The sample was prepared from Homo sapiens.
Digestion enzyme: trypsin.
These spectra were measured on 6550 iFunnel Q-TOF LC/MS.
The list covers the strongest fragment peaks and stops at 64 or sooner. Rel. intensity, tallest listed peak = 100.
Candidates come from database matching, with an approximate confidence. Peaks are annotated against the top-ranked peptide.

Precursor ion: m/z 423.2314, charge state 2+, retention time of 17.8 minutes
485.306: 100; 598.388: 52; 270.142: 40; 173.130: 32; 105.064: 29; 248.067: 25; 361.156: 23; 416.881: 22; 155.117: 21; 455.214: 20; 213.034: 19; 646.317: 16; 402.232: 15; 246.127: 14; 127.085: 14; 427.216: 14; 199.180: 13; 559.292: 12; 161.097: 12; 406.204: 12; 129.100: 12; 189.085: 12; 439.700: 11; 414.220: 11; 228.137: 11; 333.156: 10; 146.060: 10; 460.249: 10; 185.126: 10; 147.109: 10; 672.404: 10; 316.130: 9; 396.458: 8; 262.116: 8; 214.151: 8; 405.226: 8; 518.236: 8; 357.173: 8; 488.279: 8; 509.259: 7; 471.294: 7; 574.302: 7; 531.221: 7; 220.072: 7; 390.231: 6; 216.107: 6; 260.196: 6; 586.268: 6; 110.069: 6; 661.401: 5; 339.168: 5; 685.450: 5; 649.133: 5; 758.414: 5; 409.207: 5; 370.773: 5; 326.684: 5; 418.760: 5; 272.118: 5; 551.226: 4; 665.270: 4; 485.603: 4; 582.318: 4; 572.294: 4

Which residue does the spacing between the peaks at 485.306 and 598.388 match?
For a gap of 113.082, the match is leucine or isoleucine (L/I), with residue mass 113.084.

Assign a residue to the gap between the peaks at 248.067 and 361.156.
The residue mass of leucine or isoleucine (L/I) is 113.084, which matches the gap of 113.089.

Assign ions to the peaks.
y2 260.196
y4 485.306
y5 598.388
y6 758.414
b2 248.067
b3 361.156
b5 586.268
a2 220.072
a3 333.156
parent-H2O++ 414.220

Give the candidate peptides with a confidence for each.
SC(cam)LPQIK - 85% or other - 15%

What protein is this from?
Copine-3 (CPNE3, O75131), residues 384 to 390.

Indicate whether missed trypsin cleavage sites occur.
Count: 0.

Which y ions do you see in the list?
y2, y4, y5 and y6.

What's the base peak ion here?
The peak at m/z 485.306 comes from y4, that is, the last 4 residues (PQIK), charge 1+.